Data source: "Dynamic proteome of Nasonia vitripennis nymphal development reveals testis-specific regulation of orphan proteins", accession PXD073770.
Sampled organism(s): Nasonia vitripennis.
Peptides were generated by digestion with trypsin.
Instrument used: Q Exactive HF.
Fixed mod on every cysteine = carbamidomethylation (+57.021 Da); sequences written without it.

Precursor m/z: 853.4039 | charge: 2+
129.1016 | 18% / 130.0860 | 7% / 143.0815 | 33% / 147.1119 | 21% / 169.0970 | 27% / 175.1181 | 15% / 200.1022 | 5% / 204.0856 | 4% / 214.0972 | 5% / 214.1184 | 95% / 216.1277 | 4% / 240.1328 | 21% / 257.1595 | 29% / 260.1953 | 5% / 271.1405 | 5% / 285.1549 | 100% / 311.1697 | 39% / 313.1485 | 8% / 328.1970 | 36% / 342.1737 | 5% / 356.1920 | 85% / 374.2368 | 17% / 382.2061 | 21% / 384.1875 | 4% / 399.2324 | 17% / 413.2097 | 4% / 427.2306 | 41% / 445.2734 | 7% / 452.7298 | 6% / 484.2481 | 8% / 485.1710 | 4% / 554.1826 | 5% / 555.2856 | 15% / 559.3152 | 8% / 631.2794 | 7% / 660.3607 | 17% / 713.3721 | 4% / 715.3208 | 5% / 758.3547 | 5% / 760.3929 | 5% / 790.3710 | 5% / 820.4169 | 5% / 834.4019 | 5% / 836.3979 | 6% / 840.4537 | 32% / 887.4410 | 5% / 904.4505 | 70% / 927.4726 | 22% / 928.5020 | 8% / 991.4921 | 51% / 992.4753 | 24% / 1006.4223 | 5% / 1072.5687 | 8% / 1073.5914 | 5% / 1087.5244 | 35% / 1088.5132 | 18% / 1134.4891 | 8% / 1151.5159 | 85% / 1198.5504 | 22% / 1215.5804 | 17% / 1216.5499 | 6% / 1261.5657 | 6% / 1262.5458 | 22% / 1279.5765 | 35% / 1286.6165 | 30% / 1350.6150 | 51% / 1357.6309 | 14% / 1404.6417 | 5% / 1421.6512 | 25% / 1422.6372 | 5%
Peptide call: AAAAAAQCSPM[Oxidation]TNANIK
Match confidence: 0.98
Elemental formula: C68H116N22O25S2; Calculated mass: 1704.7923 Da; Mass error: +0.5 ppm; Matched intensity: 76%; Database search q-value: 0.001; Protein match: Cytochrome b-c1 complex subunit 2, mitochondrial (100124277, A0A7M6UFT2); Precursor neutral mass: 1704.793 Da; Residues whose order the peaks leave open: P10-M11
Assigned peaks: y1-H2O at 129.1016 | y1-NH3 at 130.0860 | b2 at 143.0815 | y1 at 147.1119 | AQ internal at 200.1022 | b3 at 214.1184 | a4 at 257.1595 | y2 at 260.1953 | AAQ internal at 271.1405 | b4 at 285.1549 | a5 at 328.1970 | AAAQ internal at 342.1737 | b5 at 356.1920 | y3 at 374.2368 | a6 at 399.2324 | NANI internal at 413.2097 | b6 at 427.2306 | y4 at 445.2734 | y8(2+) at 452.7298 | b7 at 555.2856 | y5 at 559.3152 | y11-H2O(2+) at 631.2794 | y6 at 660.3607 | b8 at 715.3208 | y7-NH3 at 790.3710 | y8-CH4SO at 840.4537 | y8-NH3 at 887.4410 | y8 at 904.4505 | y9 at 991.4921 | y10-CH4SO at 1087.5244 | y10-NH3 at 1134.4891 | y10 at 1151.5159 | y11-CH4SO at 1215.5804 | y11-H2O at 1261.5657 | y11-NH3 at 1262.5458 | y11 at 1279.5765 | y12-CH4SO at 1286.6165 | y12 at 1350.6150 | y13-NH3 at 1404.6417 | y13 at 1421.6512